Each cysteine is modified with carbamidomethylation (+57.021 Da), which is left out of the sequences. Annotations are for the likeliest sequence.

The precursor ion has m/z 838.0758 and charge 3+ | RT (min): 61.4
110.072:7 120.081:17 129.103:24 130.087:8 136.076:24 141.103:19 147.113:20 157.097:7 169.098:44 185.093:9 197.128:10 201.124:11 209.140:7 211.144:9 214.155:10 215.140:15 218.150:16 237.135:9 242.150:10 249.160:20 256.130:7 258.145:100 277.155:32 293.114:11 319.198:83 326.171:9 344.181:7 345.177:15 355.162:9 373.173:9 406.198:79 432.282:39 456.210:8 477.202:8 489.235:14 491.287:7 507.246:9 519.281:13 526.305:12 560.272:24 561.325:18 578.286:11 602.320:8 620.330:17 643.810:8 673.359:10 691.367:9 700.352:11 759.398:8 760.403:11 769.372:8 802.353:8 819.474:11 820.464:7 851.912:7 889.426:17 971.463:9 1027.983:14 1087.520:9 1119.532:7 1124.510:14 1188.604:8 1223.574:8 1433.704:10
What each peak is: 258.145: y3 | 345.177: b4 | 1087.520: b10 | 643.810: b12(2+) | 700.352: b13(2+) | 889.426: b17(2+) | 1027.983: b19(2+) | 456.210: b5-18 | 851.912: b16-18(2+) | 1119.532: b21-17(2+) | 256.130: internal-SPA | 326.171: internal-VEP | 110.072: immonium H | 120.081: immonium F | 136.076: immonium Y
Suggested sequence: SGTVEPHELHQALSSFGYNLSPAA, 0.90
Modifications: none; Intensity explained: 25%; Backbone bonds with an ion: 7 of 23

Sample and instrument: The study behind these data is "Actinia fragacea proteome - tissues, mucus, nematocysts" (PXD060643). The sample is from Actinia fragacea. Conditions of this sample: extract: SDT buffer protein extract, trypsin digest. Proteins were proteolysed with trypsin. Data were collected with HCD fragmentation on Q Exactive HF.